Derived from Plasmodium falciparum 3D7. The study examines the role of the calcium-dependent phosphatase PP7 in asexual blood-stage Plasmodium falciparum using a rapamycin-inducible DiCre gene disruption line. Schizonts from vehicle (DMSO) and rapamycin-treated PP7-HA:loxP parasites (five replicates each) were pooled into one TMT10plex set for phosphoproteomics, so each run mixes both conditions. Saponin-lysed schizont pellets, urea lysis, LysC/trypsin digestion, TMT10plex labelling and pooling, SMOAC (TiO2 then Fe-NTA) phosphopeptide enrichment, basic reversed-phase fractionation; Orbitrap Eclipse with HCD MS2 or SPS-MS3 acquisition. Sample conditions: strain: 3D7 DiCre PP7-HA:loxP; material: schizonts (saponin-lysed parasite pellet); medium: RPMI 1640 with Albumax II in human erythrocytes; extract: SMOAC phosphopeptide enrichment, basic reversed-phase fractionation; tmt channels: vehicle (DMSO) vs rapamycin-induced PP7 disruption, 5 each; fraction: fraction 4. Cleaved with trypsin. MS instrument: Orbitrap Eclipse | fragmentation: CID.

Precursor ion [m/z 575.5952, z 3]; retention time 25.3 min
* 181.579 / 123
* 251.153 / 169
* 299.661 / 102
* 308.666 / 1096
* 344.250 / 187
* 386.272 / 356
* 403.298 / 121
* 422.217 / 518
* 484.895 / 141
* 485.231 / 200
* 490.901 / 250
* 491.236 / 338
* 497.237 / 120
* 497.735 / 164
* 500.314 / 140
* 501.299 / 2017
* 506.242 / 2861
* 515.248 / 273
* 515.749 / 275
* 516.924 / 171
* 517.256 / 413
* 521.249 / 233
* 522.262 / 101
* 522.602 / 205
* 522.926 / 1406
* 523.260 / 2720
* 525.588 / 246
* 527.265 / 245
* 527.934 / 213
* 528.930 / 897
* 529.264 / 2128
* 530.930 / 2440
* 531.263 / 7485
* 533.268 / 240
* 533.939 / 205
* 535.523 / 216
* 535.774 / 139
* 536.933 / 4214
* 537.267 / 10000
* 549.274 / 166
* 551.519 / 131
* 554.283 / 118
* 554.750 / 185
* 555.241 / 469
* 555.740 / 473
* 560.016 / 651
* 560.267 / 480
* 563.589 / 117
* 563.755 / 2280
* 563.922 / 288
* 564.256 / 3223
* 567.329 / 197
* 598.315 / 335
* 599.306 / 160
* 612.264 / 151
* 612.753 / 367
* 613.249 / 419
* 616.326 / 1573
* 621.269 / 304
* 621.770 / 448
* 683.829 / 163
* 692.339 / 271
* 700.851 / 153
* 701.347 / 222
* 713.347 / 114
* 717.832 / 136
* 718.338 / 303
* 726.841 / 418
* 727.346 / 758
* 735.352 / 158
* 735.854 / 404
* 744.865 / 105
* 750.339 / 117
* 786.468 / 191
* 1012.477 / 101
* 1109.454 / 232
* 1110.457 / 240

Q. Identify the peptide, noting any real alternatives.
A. [TMT6plex]-RDDGGYGRYNS[Phospho]R 0.99

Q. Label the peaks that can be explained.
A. 251.153 b2++, 299.661 b3-H2O++, 308.666 b3++, 386.272 b1+, 491.236 int GRYN, 501.299 b2+, 506.242 y9-H3PO4++, 521.249 y4-H3PO4+, 563.755 y10-H3PO4++, 598.315 b3-H2O+, 616.326 b3+, 621.269 y11-H3PO4++, 621.770 y11-H3PO4++ M+1, 692.339 b10++, 713.347 b5-NH3+, 726.841 b11-H3PO4++, 1109.454 y9+, 1110.457 y9+ M+1

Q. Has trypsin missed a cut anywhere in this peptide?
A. 2, C-terminal to R1 and R8.

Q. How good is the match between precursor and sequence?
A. Compared with the calculated m/z (575.5950), the error amounts to +0.4 ppm.

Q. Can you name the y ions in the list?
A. y9.

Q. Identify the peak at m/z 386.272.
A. The peak at m/z 386.272 is assigned to b1+, which represents the first residue (R), charge 1+.